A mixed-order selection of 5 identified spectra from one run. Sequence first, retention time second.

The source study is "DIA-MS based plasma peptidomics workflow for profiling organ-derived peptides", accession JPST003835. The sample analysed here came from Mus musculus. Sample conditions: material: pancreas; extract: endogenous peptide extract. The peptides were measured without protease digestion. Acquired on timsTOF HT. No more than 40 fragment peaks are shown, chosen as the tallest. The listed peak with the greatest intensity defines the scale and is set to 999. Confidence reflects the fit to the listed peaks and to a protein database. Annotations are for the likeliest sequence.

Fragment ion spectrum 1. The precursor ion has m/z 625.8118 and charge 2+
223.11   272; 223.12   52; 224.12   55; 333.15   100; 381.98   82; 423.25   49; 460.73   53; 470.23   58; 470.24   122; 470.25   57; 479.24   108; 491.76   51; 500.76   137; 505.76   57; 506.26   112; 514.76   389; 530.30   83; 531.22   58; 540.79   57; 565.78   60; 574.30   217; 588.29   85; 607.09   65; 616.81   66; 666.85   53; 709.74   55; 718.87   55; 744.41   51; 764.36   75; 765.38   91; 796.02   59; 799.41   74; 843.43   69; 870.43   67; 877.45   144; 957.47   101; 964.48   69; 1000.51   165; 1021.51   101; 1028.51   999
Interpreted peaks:
m/z 223.11: y2
m/z 333.15: y4-H2O
m/z 470.23: b11-H2O^2+
m/z 479.24: b11^2+
m/z 505.76: b12-H2O^2+
m/z 506.26: b12-NH3^2+
m/z 514.76: b12^2+
m/z 588.29: b13^2+
m/z 616.81: p-H2O^2+
m/z 764.36: y8
m/z 843.43: b9
m/z 877.45: y9
m/z 957.47: b11
m/z 964.48: y10
m/z 1000.51: a12
m/z 1021.51: y11
m/z 1028.51: b12
Candidate peptides:
#1 TGAGSIREAGGAFG: very high, 99%
RT (min): 16.1

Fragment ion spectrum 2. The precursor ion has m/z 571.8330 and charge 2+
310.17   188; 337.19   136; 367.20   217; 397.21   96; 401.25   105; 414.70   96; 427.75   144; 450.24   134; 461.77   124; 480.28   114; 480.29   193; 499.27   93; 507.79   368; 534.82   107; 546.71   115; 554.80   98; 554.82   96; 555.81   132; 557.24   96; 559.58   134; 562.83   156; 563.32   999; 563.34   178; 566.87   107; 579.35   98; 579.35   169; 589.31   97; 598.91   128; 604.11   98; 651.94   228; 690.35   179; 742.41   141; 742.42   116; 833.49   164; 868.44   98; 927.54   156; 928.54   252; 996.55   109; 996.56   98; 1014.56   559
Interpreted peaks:
m/z 310.17: y2
m/z 367.20: y3
m/z 401.25: b4
m/z 480.28: y4
m/z 499.27: y9-NH3^2+
m/z 507.79: y9^2+
m/z 562.83: p-H2O^2+
m/z 563.32: p-NH3^2+
m/z 579.35: y5
m/z 742.41: y6
m/z 833.49: b8
m/z 927.54: y8
m/z 996.55: b9
m/z 1014.56: y9
Candidate peptides:
#1 KSGKYVLGYK: very high, 99%
RT (min): 8.4

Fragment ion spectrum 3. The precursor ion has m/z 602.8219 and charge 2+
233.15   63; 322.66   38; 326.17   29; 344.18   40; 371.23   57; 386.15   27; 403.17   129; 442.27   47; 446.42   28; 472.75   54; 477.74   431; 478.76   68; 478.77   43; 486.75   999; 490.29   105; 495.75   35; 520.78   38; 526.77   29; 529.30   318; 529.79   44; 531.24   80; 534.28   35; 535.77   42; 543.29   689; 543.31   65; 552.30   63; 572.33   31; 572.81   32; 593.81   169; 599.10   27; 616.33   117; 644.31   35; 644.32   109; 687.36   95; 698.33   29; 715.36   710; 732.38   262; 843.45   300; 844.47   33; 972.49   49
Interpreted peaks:
m/z 233.15: y2
m/z 322.66: b5^2+
m/z 344.18: y3-H2O
m/z 371.23: KEL internal
m/z 386.15: b3-NH3
m/z 403.17: b3
m/z 442.27: LAKE internal
m/z 477.74: b8-H2O^2+
m/z 486.75: b8^2+
m/z 490.29: y4
m/z 531.24: b4
m/z 534.28: b9-H2O^2+
m/z 543.29: b9^2+
m/z 543.31: y5-H2O
m/z 593.81: p-H2O^2+
m/z 644.32: b5
m/z 687.36: a6
m/z 698.33: b6-NH3
m/z 715.36: b6
m/z 843.45: b7
m/z 972.49: b8
Candidate peptides:
#1 RMDQLAKELT: very high, 99%
RT (min): 19.0

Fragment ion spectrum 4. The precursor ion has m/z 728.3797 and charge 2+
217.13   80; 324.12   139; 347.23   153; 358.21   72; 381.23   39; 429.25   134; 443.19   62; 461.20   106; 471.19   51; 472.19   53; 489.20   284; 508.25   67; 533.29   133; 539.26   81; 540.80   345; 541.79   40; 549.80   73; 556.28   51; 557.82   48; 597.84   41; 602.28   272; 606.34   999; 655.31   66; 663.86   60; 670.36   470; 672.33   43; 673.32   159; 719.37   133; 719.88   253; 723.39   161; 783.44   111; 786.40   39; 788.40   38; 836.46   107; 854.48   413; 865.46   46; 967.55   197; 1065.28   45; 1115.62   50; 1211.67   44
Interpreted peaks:
m/z 324.12: b3-H2O
m/z 347.23: y3
m/z 358.21: PFI internal
m/z 429.25: PFIA internal
m/z 461.20: a4
m/z 471.19: b4-H2O
m/z 489.20: b4
m/z 533.29: y5
m/z 557.82: y10^2+
m/z 602.28: b5
m/z 606.34: y11^2+
m/z 655.31: b6-H2O
m/z 663.86: y12^2+
m/z 670.36: y6
m/z 673.32: b6
m/z 719.37: p-H2O^2+
m/z 783.44: y7
m/z 786.40: b7
m/z 836.46: y8-H2O
m/z 854.48: y8
m/z 967.55: y9
m/z 1211.67: y11
Candidate peptides:
#1 EDPFIAIHADSKL: very high, 99%
RT (min): 30.6

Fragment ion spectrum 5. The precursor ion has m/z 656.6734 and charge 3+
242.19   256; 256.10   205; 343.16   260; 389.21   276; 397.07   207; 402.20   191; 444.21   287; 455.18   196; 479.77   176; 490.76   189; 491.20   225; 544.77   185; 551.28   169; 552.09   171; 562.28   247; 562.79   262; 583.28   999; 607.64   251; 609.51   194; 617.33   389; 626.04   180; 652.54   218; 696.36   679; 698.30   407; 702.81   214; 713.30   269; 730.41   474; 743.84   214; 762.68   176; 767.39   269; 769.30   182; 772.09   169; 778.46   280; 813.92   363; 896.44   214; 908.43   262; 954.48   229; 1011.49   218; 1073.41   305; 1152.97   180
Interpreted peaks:
m/z 343.16: DLGG internal
m/z 389.21: b3
m/z 402.20: KGSE internal
m/z 455.18: y4
m/z 562.28: y11^2+
m/z 583.28: y5
m/z 617.33: b5
m/z 696.36: y6
m/z 730.41: b6
m/z 767.39: y7
m/z 896.44: y8
Candidate peptides:
#1 IFQEVIDLGGEAIKGSEY: very high, 99%
RT (min): 41.7